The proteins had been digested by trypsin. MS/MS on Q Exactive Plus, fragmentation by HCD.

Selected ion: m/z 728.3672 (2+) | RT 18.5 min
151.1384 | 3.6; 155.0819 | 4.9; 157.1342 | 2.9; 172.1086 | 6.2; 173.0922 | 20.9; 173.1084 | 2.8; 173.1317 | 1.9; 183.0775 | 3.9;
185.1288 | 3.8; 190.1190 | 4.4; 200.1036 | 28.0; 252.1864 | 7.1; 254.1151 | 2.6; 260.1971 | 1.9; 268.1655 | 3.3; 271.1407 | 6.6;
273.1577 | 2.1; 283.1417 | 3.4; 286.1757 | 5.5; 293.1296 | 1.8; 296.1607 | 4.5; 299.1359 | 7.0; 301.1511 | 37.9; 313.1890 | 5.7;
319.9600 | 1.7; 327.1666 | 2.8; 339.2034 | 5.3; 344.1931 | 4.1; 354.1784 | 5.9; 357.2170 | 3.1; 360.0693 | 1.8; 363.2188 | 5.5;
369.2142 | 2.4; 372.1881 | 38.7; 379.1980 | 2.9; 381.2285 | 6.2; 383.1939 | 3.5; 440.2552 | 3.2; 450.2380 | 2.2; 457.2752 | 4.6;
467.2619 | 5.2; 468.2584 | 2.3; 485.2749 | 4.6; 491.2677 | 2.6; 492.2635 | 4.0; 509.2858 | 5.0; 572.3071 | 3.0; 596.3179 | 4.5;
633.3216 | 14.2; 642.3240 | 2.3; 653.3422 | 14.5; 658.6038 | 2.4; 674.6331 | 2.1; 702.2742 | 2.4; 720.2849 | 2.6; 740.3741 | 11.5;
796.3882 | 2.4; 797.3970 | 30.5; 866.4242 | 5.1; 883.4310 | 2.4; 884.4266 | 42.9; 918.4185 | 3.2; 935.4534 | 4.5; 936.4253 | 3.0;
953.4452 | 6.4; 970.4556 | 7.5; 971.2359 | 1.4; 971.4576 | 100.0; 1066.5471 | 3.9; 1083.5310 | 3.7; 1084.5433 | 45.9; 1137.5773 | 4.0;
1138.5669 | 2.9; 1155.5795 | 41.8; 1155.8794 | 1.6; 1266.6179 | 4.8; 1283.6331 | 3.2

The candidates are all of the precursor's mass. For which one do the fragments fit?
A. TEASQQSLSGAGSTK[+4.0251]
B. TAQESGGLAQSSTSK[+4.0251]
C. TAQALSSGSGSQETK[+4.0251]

TAQALSSGSGSQETK[+4.0251], choice C. How many b and y ions match? 2 for A, 6 for B and 19 for C.

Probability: 99%
Ion assignments: 971.4576 is y10, 1084.5433 is y11, 884.4266 is y9, 1155.5795 is y12, 372.1881 is b4, 301.1511 is b3, 797.3970 is y8, 200.1036 is int(AQ), 173.0922 is b2, 653.3422 is y6, 633.3216 is y13-H2O²⁺, 740.3741 is y7, 252.1864 is y2, 271.1407 is int(AQA), 953.4452 is y10-H2O, 172.1086 is int(AQ-CO), 381.2285 is y3, 354.1784 is b4-H2O, 313.1890 is int(QAL), 363.2188 is y3-H2O, 467.2619 is b5-H2O, 866.4242 is y9-H2O, 509.2858 is y4, 155.0819 is b2-H2O, 1266.6179 is y13-NH3, 485.2749 is b5, 457.2752 is a5, 596.3179 is y5, 344.1931 is a4, 1137.5773 is y12-H2O, 492.2635 is y4-NH3, 185.1288 is int(AL), 151.1384 is y1, 283.1417 is b3-H2O, 1283.6331 is y13, 572.3071 is b6, 157.1342 is int(AL-CO), 642.3240 is y13²⁺, 273.1577 is a3